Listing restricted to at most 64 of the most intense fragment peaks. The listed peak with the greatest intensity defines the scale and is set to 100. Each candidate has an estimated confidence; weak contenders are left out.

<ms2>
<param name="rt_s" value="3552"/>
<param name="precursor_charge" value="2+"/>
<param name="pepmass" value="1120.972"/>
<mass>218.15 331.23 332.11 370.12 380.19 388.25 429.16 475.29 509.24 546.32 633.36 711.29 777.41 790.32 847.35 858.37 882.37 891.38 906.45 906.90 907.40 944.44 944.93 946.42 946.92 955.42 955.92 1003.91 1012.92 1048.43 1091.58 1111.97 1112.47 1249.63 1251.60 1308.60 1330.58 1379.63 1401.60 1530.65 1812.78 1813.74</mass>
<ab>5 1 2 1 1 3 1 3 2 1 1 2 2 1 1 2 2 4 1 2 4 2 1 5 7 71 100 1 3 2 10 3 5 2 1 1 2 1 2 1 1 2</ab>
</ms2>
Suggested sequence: SEDPPGQEAGSEEEGSSASGLAK + a sodium ion in place of a proton (+21.982 Da) (site open) 90%
Source protein: Clustered mitochondria protein homolog (CLUH, O75153)
Residues: 654-676
Measured neutral mass: 2239.929 Da
Ion assignments: 218.15: y2 | 331.23: y3 | 332.11: b3 | 380.19: PPGQ internal | 388.25: y4 | 429.16: b4 | 475.29: y5 | 509.24: PPGQE internal | 546.32: y6 | 633.36: y7 | 711.29: b7 | 777.41: y9 | 858.37: y18^2+ | 906.45: y10 | 906.90: y19^2+ | 907.40: y19^2+ isotope | 946.42: y20-18^2+ | 946.92: y20-17^2+ | 955.42: y20^2+ | 955.92: y20^2+ isotope | 1111.97: prec-18^2+ | 1112.47: prec-17^2+ | 1330.58: y14 | 1401.60: y15 | 1530.65: y16 | 1812.78: y19

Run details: The study covers Homo sapiens and Mus musculus. The proteins had been digested by trypsin. MS instrument: Q Exactive.